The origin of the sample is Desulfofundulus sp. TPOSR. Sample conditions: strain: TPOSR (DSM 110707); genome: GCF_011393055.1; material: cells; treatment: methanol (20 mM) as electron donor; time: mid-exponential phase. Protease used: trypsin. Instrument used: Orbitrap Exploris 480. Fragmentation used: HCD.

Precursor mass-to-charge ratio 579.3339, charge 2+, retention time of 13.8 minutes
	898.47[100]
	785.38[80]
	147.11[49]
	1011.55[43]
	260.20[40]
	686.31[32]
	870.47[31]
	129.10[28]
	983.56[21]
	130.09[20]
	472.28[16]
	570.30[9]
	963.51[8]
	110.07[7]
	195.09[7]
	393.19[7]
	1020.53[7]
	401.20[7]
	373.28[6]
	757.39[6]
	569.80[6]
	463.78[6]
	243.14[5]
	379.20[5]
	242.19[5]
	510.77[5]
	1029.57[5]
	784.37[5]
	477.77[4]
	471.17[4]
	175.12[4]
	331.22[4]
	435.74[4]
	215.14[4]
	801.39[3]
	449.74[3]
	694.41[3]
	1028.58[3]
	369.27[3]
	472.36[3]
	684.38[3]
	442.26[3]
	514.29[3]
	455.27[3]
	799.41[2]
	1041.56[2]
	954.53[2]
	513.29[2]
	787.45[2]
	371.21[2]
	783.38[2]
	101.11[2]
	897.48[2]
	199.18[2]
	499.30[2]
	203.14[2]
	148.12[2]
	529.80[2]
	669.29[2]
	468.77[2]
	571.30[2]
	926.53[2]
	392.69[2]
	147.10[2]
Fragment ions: y(1) (147.11) | y(2) (260.20) | y(3) (373.28) | y(4) (472.36) | y(7) (787.45) | y(8) 2+ (472.28) | y(9) 2+ (529.80) | b(3) (371.21) | b(6) (686.31) | b(7) (785.38) | b(7) 2+ (393.19) | b(8) (898.47) | b(8) 2+ (449.74) | b(9) (1011.55) | y(1)-H2O (129.10) | y(1)-NH3 (130.09) | y(2)-H2O (242.19) | y(8)-NH3 (926.53) | y(8)-NH3 2+ (463.78) | y(9)-NH3 (1041.56) | b(6)-NH3 (669.29) | a(7) (757.39) | a(8) (870.47) | a(9) (983.56) | imm K (101.11) | y(1) iso1 (148.12)
Likeliest peptide: VDREGEVILK, firm, 99%
Formula: C50H88N14O17 | Cleavages seen: 7 of 9 | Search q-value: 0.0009 | Residues whose order the peaks leave open: E4-E6